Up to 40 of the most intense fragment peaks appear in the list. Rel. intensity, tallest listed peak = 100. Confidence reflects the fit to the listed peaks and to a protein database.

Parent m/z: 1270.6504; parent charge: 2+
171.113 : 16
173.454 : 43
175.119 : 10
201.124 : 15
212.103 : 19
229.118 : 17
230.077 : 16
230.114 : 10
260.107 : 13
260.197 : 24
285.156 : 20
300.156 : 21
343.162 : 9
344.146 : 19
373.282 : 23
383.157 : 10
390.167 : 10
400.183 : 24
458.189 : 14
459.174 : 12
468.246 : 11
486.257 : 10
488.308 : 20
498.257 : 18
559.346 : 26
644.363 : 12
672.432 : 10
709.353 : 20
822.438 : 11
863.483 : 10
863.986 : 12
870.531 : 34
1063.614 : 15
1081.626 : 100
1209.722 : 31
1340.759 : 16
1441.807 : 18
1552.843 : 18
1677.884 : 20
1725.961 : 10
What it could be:
1. GLNDLDADGVQTMKPNPTLADLLK via the M+1 peak - low, 50%
2. something else - low, 50%
Measured neutral mass: 2539.286 Da (M+1 peak)
Annotated peaks:
171.113: b2
201.124: internal-DL-CO
212.103: internal-PN
229.118: internal-DL
230.077: internal-ND
230.114: internal-QT
260.197: y2
285.156: b3
300.156: internal-LDA
343.162: internal-LND
344.146: internal-DLD
373.282: y3
383.157: b4-NH3
400.183: b4
458.189: internal-NDLD
488.308: y4
498.257: internal-PTLAD
559.346: y5
672.432: y6
863.483: y16 2+
863.986: y16 2+ M+1
870.531: y8
1063.614: y10-H2O
1081.626: y10
1209.722: y11
1340.759: y12
1441.807: y13
1552.843: y14-NH3
1725.961: y16

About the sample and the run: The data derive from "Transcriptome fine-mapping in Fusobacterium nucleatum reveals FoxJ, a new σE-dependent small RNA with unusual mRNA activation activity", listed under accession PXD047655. The sample was prepared from Fusobacterium nucleatum subsp. nucleatum ATCC 23726. Sample details: strain: ATCC 23726; material: cells; genome: NZ_CP028109.1. Protein digestion was performed with trypsin. Run on Orbitrap Fusion, fragmented with HCD.